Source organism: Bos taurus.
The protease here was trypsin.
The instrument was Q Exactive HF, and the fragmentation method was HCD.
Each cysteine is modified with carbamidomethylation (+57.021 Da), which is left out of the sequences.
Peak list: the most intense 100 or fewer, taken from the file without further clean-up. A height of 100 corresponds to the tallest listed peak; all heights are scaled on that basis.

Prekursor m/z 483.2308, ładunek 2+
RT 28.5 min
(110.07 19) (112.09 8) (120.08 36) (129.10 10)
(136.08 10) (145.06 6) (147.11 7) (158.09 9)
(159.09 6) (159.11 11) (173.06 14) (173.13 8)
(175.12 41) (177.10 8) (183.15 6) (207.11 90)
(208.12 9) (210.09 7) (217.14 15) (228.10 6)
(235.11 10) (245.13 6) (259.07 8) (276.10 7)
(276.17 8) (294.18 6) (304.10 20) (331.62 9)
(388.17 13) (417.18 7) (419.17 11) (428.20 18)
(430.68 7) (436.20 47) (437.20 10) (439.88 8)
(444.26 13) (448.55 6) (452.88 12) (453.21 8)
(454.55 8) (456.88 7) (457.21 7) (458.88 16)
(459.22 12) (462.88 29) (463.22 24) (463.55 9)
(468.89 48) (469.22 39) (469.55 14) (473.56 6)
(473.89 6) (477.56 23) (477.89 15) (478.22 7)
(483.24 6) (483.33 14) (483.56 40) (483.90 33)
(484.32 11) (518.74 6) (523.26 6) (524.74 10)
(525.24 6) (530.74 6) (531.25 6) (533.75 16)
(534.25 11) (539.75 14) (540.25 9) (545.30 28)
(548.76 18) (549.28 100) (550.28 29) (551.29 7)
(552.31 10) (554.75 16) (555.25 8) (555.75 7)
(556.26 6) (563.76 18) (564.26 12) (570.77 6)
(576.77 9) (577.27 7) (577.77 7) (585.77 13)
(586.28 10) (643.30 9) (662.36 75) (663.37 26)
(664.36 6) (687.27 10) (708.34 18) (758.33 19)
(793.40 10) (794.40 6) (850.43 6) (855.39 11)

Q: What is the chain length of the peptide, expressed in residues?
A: The peptide is 8 residues long.

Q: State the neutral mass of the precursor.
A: Neutral mass: 964.447 Da; formula: (m/z − 1.00728) × 2.

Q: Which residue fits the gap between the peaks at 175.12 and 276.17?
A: Taking the difference yields 101.05, in agreement with threonine (T), residue mass 101.05.

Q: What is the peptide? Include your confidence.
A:
* N(+0.98)GMLICTR (very strong, 99%)

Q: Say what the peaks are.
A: 112.09 -> imm. R-NH3, 145.06 -> a2+, 158.09 -> y1-NH3+, 173.06 -> b2+, 175.12 -> y1+, 276.10 -> a3+, 276.17 -> y2+, 304.10 -> b3+, 417.18 -> b4+, 419.17 -> y3-NH3+, 436.20 -> y3+, 437.20 -> y3+ M+1, 549.28 -> y4+, 550.28 -> y4+ M+1, 551.29 -> y4+ M+2, 662.36 -> y5+, 663.37 -> y5+ M+1, 793.40 -> y6+, 850.43 -> y7+

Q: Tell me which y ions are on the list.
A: y1, y2, y3, y4, y5, y6 and y7.

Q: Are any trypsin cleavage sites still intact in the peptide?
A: No missed cleavages.

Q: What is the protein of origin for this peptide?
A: SPINK5 protein (SPINK5, A6QQG1), residues 440 to 447.